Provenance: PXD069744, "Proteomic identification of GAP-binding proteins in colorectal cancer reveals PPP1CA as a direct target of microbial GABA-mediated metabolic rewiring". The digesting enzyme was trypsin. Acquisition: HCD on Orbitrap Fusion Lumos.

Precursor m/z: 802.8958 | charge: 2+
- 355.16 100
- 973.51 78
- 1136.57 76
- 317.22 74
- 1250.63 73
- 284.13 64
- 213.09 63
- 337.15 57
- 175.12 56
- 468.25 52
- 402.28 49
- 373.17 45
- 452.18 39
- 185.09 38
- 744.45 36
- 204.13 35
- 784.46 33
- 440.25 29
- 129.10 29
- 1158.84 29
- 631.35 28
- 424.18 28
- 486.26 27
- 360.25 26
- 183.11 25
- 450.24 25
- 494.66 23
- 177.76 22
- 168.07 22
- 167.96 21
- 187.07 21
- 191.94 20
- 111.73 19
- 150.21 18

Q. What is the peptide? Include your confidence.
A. PDAANYNDINDVKR [99%]

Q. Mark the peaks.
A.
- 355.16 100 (b4)
- 973.51 78 (y8)
- 1136.57 76 (y9)
- 317.22 74 (?)
- 1250.63 73 (y10)
- 284.13 64 (b3)
- 213.09 63 (b2)
- 337.15 57 (b4-18)
- 175.12 56 (y1)
- 468.25 52 (?)
- 402.28 49 (y3)
- 373.17 45 (?)
- 452.18 39 (b5-17)
- 185.09 38 (a2)
- 744.45 36 (y6)
- 204.13 35 (?)
- 784.46 33 (?)
- 440.25 29 (?)
- 129.10 29 (?)
- 1158.84 29 (?)
- 631.35 28 (y5)
- 424.18 28 (?)
- 486.26 27 (?)
- 360.25 26 (?)
- 183.11 25 (?)
- 450.24 25 (?)
- 494.66 23 (?)
- 177.76 22 (?)
- 168.07 22 (?)
- 167.96 21 (?)
- 187.07 21 (internal DA)
- 191.94 20 (?)
- 111.73 19 (?)
- 150.21 18 (?)

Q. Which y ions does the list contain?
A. y1, y3, y5, y6, y8, y9 and y10.

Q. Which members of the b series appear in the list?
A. b2, b3 and b4.

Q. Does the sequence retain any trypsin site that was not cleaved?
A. 1, located after K13.